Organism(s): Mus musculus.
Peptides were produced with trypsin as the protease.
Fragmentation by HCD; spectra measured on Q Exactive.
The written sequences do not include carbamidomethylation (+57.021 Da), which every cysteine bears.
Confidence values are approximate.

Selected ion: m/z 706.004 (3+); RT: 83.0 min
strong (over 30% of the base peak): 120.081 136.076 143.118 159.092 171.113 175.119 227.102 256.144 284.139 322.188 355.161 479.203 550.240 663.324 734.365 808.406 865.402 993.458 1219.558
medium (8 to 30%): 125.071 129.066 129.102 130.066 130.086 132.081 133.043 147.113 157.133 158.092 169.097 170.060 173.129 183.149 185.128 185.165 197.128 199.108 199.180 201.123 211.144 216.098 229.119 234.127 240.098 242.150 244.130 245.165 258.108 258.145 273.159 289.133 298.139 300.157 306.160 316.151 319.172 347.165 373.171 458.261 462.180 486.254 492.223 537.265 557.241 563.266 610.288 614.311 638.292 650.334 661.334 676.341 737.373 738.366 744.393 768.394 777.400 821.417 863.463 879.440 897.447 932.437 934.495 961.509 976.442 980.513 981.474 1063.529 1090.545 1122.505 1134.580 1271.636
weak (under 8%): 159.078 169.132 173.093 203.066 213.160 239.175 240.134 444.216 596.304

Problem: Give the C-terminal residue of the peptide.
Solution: Residue: arginine (R).

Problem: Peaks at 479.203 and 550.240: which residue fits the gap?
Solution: The match is alanine (A): gap 71.037, residue mass 71.037.

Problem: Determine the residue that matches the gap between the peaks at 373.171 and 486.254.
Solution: Gap 113.083: leucine or isoleucine (L/I), residue mass 113.084.

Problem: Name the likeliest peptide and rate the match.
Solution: {"GLSDLQPWPEQMAIACGSR": 0.99}

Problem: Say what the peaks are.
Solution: 734.365 y7 | 663.324 y6 | 550.240 y5 | 1219.558 y11 | 355.161 b4-H2O | 143.118 a2 | 865.402 y8 | 159.092 Imm-W | 175.119 y1 | 171.113 b2 | 284.139 internal-PW | 256.144 internal-PW-CO | 993.458 y9 | 479.203 y4 | 227.102 internal-PE | 201.123 internal-LS | 199.108 internal-PE-CO | 373.171 b4 | 173.129 internal-LS-CO | 462.180 y4-NH3 | 258.145 b3 | 157.133 internal-AI-CO | 879.440 b8-H2O | 298.139 internal-LSD-H2O | 976.442 y9-NH3 | 316.151 internal-LSD | 638.292 internal-PWPEQ | 242.150 internal-LQ | 319.172 y3 | 1122.505 y10 | 229.119 internal-DL | 897.447 b8 | 486.254 b5 | 557.241 internal-PEQMA | 258.108 internal-EQ | 158.092 y1-NH3 | 614.311 b6 | 240.098 internal-EQ-H2O | 610.288 y11²⁺ | 133.043 Imm-C(cam) | 458.261 a5 | 185.128 internal-AI | 203.066 internal-SD | 240.134 b3-H2O | 596.304 b6-H2O

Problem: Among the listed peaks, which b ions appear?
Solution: b2, b3, b4, b5, b6 and b8.

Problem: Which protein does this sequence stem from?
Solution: Dolichyl-phosphate beta-glucosyltransferase (Alg5, Q9DB25), residues 179 to 197.